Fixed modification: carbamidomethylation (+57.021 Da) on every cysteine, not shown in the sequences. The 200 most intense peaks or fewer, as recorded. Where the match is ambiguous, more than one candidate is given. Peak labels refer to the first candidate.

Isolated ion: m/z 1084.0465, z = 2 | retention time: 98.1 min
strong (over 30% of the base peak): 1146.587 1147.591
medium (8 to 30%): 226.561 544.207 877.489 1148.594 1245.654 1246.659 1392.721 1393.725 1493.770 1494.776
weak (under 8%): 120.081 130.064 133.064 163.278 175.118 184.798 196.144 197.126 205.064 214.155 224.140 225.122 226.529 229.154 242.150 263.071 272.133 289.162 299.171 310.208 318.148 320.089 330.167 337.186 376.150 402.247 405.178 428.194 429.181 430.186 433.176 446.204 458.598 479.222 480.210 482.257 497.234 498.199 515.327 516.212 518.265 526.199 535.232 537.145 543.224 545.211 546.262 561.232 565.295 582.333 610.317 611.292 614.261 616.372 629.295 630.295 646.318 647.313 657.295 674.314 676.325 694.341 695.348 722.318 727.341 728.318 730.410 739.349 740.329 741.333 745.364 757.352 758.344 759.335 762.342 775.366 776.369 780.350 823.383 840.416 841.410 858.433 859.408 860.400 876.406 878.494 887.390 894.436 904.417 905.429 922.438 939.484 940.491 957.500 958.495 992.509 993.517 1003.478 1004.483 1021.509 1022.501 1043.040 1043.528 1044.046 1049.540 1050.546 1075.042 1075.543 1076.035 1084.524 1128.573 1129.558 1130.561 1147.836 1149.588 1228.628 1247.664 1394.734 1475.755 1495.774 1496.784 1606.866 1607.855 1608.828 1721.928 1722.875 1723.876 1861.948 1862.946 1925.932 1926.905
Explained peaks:
- 175.118: y1
- 289.162: y2
- 402.247: y3
- 515.327: y4
- 616.372: y5
- 730.410: y6
- 877.489: y7
- 992.509: y8
- 1049.540: y9
- 1146.587: y10
- 1245.654: y11
- 1392.721: y12
- 1493.770: y13
- 1606.866: y14
- 1925.932: y17
- 242.150: b2
- 299.171: b3
- 446.204: b4
- 561.232: b5
- 674.314: b6
- 775.366: b7
- 922.438: b8
- 1021.509: b9
- 272.133: y2-NH3
- 1128.573: y10-H2O
- 1129.558: y10-NH3
- 565.295: y10-NH3²⁺
- 1228.628: y11-NH3
- 1475.755: y13-H2O
- 1861.948: y17-CH4SO
- 224.140: b2-H2O
- 225.122: b2-NH3
- 428.194: b4-H2O
- 429.181: b4-NH3
- 497.234: b5-CH4SO
- 543.224: b5-H2O
- 544.207: b5-NH3
- 610.317: b6-CH4SO
- 657.295: b6-NH3
- 757.352: b7-H2O
- 758.344: b7-NH3
- 858.433: b8-CH4SO
- 904.417: b8-H2O
- 957.500: b9-CH4SO
- 1003.478: b9-H2O
- 214.155: a2
- 646.318: a6
- 894.436: a8
- 1075.042: p-H2O²⁺
- 197.126: int. VP
- 205.064: int. GM[+15.9949]
- 263.071: int. M[+15.9949]D
- 318.148: int. LGM[+15.9949]
- 320.089: int. GM[+15.9949]D
- 330.167: int. DIT
- 376.150: int. M[+15.9949]DI
- 433.176: int. LGM[+15.9949]D
- 120.081: imm. F
- 430.186: b4-NH3 M+1
- 545.211: b5-NH3 M+1
- 776.369: b7 M+1
- 878.494: y7 M+1
- 958.495: b9-CH4SO M+1
- 993.517: y8 M+1
- 1004.483: b9-H2O M+1
- 1050.546: y9 M+1
- 1075.543: p-H2O²⁺ M+1
- 1130.561: y10-NH3 M+1
- 1147.591: y10 M+1
- 1148.594: y10 M+2
- 1149.588: y10 M+3
- 1246.659: y11 M+1
- 1247.664: y11 M+2
- 1393.725: y12 M+1
- 1394.734: y12 M+2
- 1494.776: y13 M+1
- 1495.774: y13 M+2
- 1496.784: y13 M+3
- 1862.946: y17-CH4SO M+1
Leading candidate: QLGM[+15.9949]DITFVPGDFNTLINR
Probability correct: 99%
Modifications: oxidation on M4
Calculated monoisotopic mass: 2166.0779 Da
Species: Fervidobacterium changbaicum

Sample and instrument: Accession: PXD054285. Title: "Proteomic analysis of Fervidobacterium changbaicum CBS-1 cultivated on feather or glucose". The sample under study is from Fervidobacterium changbaicum. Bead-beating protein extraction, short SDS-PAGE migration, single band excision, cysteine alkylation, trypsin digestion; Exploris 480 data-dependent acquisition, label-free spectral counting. Proteolysis: trypsin. The instrument in this experiment was Orbitrap Exploris 480.